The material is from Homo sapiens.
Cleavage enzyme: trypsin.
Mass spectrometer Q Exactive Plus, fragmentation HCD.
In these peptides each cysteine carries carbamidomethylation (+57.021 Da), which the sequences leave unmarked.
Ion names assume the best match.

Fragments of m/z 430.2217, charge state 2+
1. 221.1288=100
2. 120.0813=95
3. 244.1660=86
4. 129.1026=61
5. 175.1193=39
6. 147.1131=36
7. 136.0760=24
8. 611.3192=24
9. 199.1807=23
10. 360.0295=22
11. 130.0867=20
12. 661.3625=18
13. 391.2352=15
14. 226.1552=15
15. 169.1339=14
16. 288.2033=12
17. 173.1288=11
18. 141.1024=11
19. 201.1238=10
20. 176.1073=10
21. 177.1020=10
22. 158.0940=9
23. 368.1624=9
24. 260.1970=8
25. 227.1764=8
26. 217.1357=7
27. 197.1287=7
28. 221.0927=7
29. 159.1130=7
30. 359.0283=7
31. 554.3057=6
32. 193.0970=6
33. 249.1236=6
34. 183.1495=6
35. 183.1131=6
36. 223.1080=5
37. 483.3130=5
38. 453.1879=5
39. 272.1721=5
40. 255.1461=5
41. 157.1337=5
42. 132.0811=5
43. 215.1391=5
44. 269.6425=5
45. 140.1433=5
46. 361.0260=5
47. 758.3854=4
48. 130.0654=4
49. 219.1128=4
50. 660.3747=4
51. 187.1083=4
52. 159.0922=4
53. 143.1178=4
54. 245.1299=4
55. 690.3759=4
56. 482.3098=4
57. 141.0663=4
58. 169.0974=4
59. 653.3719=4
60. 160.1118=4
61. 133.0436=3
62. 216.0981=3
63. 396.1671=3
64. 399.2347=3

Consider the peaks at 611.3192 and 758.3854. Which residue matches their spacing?
The step is 147.0662; phenylalanine (F) has residue mass 147.0684 and matches it.

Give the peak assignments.
y1 +K (147.1131), y2 +P (244.1660), y3 +F (391.2352), y5 +GY (611.3192), y6 +F (758.3854), b2 +TF (249.1236), y1-H2O (129.1026), y1-NH3 (130.0867), y2-H2O (226.1552), a2 (221.1288), GY-CO internal (193.0970), FP-CO internal (217.1357), GY internal (221.0927), FP internal (245.1299), FGY internal (368.1624), immonium F (120.0813), immonium Y (136.0760)

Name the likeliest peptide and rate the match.
TFGYFPK
Assignment confidence: secure, 99%

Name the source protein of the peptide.
Transport and Golgi organization protein 1 homolog (MIA3, Q5JRA6), residues 93 to 99.